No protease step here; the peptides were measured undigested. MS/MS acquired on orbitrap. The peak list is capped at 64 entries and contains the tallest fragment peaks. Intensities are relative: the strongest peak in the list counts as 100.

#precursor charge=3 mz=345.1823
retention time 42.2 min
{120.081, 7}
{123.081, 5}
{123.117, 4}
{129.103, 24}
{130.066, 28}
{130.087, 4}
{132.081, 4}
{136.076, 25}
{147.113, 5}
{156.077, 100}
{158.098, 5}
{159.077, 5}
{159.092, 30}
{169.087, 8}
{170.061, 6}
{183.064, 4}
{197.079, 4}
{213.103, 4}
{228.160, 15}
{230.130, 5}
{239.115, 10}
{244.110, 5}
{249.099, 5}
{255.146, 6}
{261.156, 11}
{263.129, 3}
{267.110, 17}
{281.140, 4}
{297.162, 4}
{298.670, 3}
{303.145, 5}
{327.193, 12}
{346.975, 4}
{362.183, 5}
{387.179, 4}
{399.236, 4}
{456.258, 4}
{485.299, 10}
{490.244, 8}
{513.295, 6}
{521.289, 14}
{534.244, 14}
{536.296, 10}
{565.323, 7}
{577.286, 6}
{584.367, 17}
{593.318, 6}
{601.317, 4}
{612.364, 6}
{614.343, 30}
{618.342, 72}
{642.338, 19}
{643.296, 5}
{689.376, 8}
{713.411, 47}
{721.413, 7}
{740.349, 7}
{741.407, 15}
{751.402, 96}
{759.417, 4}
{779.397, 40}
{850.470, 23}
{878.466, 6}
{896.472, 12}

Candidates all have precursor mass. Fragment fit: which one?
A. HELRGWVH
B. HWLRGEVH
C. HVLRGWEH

A, peptide HELRGWVH. Number of matched b and y ions: 9 for A, 5 for B and 3 for C.

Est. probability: 99%
Annotation: 156.077 = y1, 159.092 = imm(W), 239.115 = a2, 249.099 = b2-H2O, 255.146 = y2, 267.110 = b2, 297.162 = b5²⁺, 362.183 = b3-H2O, 399.236 = int(ELR), 456.258 = int(ELRG), 513.295 = int(LRGW), 536.296 = b4, 565.323 = a5, 593.318 = b5, 751.402 = a6, 779.397 = b6, 850.470 = a7, 878.466 = b7, 896.472 = y7